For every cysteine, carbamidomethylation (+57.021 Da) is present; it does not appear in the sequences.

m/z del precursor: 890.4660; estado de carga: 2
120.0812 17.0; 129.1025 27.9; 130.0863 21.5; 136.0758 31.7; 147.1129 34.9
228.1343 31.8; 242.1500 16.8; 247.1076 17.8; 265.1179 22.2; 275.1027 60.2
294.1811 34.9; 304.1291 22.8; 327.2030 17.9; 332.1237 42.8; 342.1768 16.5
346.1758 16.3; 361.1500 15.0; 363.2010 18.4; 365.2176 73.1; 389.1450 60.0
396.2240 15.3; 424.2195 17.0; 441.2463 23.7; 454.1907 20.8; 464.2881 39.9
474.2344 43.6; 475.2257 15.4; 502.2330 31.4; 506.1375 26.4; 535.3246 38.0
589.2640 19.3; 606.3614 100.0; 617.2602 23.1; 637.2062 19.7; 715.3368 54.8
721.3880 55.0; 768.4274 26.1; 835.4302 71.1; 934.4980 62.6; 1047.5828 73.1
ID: EYGGLNVLVNN[+0.9840]AAVAFK
Confidence: 0.95
Modifications: deamidation on N11
Intensity explained: 77%
Bond coverage: 10 of 16
Protein match: Carbonyl reductase [NADPH] 3 (CBR3, O75828)
Location: 80-96
Protein's organism: Homo sapiens
Observed mass: 1778.917 Da
Order taken from the database: E1-V7
Interpreted peaks: 120.0812 = F immonium, 129.1025 = y1-H2O, 130.0863 = y1-NH3, 136.0758 = Y immonium, 147.1129 = y1, 228.1343 = int(LN), 242.1500 = int(AAV), 265.1179 = a2, 275.1027 = b2-H2O, 294.1811 = y2, 327.2030 = int(LNV), 332.1237 = b3-H2O, 342.1768 = int(GGLN), 365.2176 = y3, 389.1450 = b4-H2O, 464.2881 = y4, 502.2330 = b5-H2O, 535.3246 = y5, 606.3614 = y6, 617.2602 = b6-NH3, 715.3368 = b7-H2O, 721.3880 = y7, 835.4302 = y8, 934.4980 = y9, 1047.5828 = y10

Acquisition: The sample was obtained from Homo sapiens. Digest: trypsin. Fragment ions were generated by HCD.